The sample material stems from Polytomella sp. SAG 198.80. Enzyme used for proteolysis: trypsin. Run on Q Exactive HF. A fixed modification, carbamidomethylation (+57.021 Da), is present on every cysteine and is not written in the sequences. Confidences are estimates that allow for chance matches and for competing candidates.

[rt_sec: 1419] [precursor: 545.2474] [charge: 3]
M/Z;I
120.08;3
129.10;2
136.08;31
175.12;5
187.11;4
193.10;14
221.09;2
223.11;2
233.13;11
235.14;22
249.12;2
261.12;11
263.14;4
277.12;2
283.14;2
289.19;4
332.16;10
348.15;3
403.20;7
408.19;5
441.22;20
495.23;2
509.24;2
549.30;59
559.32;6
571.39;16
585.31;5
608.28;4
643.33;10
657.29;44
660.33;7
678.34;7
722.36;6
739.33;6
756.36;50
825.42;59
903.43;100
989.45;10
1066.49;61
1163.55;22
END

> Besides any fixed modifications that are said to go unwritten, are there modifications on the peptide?
The answer is no.

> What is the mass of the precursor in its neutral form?
Evaluating 3 × (m/z − 1.00728) gives 1632.720 Da.

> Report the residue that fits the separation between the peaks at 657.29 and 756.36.
The difference is 99.07, which corresponds to valine (V), residue mass 99.07.

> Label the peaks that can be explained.
y1 +R: 175.12
y3 +HE: 441.22
y5 +TD: 657.29
y6 +V: 756.36
y7 +F: 903.43
y8 +Y: 1066.49
y9 +P: 1163.55
b2 +GY: 221.09
y6-NH3: 739.33
a2: 193.10
int(PY-CO): 233.13
int(PY): 261.12
int(YSP): 348.15
int(PYF): 408.19
int(SPYF): 495.23
imm F: 120.08
imm Y: 136.08

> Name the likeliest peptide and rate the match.
GYYSPYFVTDHER
How sure: near certain, 99%
Also possible: none in contention

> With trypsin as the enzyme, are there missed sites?
Zero.

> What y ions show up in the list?
y1, y3, y5, y6, y7, y8 and y9.